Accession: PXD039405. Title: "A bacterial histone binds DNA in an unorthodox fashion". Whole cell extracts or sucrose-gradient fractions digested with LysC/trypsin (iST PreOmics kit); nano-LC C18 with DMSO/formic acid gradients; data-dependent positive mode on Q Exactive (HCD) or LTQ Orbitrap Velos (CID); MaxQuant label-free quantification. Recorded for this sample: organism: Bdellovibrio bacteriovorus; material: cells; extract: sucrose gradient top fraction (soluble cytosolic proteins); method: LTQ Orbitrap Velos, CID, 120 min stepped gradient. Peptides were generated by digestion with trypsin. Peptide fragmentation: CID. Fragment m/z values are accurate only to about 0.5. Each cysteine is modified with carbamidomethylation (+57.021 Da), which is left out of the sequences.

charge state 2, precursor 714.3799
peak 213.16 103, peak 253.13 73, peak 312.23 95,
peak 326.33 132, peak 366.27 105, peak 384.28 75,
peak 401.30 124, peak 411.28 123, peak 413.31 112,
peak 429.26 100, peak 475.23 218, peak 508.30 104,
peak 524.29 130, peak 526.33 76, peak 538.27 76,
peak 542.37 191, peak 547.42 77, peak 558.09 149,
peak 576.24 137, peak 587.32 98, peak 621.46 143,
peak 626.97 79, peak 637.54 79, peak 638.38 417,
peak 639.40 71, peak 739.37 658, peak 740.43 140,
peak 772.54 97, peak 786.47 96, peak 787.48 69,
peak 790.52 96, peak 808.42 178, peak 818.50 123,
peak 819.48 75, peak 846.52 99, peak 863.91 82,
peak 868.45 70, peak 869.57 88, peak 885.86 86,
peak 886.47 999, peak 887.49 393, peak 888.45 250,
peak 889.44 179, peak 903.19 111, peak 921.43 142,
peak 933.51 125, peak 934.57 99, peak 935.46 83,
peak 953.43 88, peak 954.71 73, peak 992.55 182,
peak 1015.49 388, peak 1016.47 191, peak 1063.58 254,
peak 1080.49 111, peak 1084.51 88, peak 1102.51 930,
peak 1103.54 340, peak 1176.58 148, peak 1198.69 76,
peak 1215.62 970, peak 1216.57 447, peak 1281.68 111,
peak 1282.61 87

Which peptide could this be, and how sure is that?
1. IVISEFTYNDVK | very likely, 90%

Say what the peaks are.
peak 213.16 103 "b(2)", peak 253.13 73 "?", peak 312.23 95 "?",
peak 326.33 132 "b(3)", peak 366.27 105 "?", peak 384.28 75 "?",
peak 401.30 124 "?", peak 411.28 123 "?", peak 413.31 112 "b(4)",
peak 429.26 100 "?", peak 475.23 218 "y(4)", peak 508.30 104 "y(8)²⁺",
peak 524.29 130 "b(5)-H2O", peak 526.33 76 "?", peak 538.27 76 "?",
peak 542.37 191 "b(5)", peak 547.42 77 "?", peak 558.09 149 "?",
peak 576.24 137 "?", peak 587.32 98 "?", peak 621.46 143 "?",
peak 626.97 79 "?", peak 637.54 79 "?", peak 638.38 417 "y(5)",
peak 639.40 71 "y(5) M+1", peak 739.37 658 "y(6)", peak 740.43 140 "y(6) M+1",
peak 772.54 97 "b(7)-H2O", peak 786.47 96 "?", peak 787.48 69 "?",
peak 790.52 96 "b(7)", peak 808.42 178 "?", peak 818.50 123 "?",
peak 819.48 75 "?", peak 846.52 99 "?", peak 863.91 82 "?",
peak 868.45 70 "y(7)-H2O", peak 869.57 88 "?", peak 885.86 86 "?",
peak 886.47 999 "y(7)", peak 887.49 393 "y(7) M+1", peak 888.45 250 "?",
peak 889.44 179 "?", peak 903.19 111 "?", peak 921.43 142 "?",
peak 933.51 125 "?", peak 934.57 99 "?", peak 935.46 83 "?",
peak 953.43 88 "b(8)", peak 954.71 73 "?", peak 992.55 182 "?",
peak 1015.49 388 "y(8)", peak 1016.47 191 "y(8) M+1", peak 1063.58 254 "?",
peak 1080.49 111 "?", peak 1084.51 88 "y(9)-H2O", peak 1102.51 930 "y(9)",
peak 1103.54 340 "y(9) M+1", peak 1176.58 148 "?", peak 1198.69 76 "y(10)-NH3",
peak 1215.62 970 "y(10)", peak 1216.57 447 "y(10) M+1", peak 1281.68 111 "b(11)",
peak 1282.61 87 "b(11) M+1"